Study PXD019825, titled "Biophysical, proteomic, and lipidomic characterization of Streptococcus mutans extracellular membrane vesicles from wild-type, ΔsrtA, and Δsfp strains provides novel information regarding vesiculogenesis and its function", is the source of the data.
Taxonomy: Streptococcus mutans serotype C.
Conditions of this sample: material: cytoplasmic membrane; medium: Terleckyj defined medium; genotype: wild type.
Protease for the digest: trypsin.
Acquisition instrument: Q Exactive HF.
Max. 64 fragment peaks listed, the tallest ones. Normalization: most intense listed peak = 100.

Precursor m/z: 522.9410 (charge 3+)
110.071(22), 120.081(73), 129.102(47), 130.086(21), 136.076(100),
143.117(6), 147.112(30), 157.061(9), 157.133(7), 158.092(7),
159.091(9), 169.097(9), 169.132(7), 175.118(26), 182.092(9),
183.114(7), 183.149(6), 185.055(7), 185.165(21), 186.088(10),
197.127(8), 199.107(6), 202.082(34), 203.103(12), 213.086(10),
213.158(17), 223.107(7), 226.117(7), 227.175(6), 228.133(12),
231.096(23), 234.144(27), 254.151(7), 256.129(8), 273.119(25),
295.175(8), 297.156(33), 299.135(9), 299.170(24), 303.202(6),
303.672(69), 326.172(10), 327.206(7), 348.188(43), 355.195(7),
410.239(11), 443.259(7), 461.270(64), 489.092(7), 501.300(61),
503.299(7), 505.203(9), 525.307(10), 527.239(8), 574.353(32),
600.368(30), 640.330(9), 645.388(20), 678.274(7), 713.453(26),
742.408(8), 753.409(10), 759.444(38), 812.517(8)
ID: SNAATSYINAIINSK (prob. 99%)
Mods: none
Monoisotopic mass: 1565.8049 Da
Bonds covered: 8 of 14
Observed mass: 1565.801 Da
Annotated peaks: 147.11 is y1; 234.14 is y2; 348.19 is y3; 461.27 is y4; 574.35 is y5; 645.39 is y6; 202.08 is b2; 273.12 is b3; 129.10 is y1-H2O; 130.09 is y1-NH3; 443.26 is y4-H2O; 742.41 is y7-NH3; 185.06 is b2-NH3; 678.27 is b7-NH3; 299.17 is internal-INA; 136.08 is imm. Y